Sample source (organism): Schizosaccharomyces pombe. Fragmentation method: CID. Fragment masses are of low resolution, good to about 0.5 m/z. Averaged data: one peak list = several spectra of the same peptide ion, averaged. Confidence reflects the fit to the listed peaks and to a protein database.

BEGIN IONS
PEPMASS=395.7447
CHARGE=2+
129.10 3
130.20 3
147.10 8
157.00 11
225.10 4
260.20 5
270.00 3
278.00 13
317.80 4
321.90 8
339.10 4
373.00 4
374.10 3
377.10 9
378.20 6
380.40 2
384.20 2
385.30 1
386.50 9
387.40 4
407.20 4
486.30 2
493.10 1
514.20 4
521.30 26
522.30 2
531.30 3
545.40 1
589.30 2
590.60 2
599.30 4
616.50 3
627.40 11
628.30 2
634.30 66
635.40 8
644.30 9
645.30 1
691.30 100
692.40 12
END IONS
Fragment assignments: y1 +K 147.10 | y2 +I 260.20 | y3 +F 407.20 | y4 +N 521.30 | y5 +L 634.30 | y5^2+ 317.80 | y6 +G 691.30 | b2 +VG 157.00 | b3 +L 270.00 | b4 +N 384.20 | b5 +F 531.30 | b6 +I 644.30 | b5-NH3 514.20 | b6-NH3 627.40 | precursor-H2O^2+ 386.50 | y4 isotope 522.30 | b6-NH3 isotope 628.30 | y5 isotope 635.40 | b6 isotope 645.30 | y6 isotope 692.40
Call: VGLNFIK
Match confidence: 99%
Other candidates: n/a
Mods: none | Molecular formula: C38H63N9O9 | Calculated monoisotopic mass: 789.4749 Da | Matched intensity: 78% | Protein's organism: Schizosaccharomyces pombe | Residues whose order the peaks leave open: none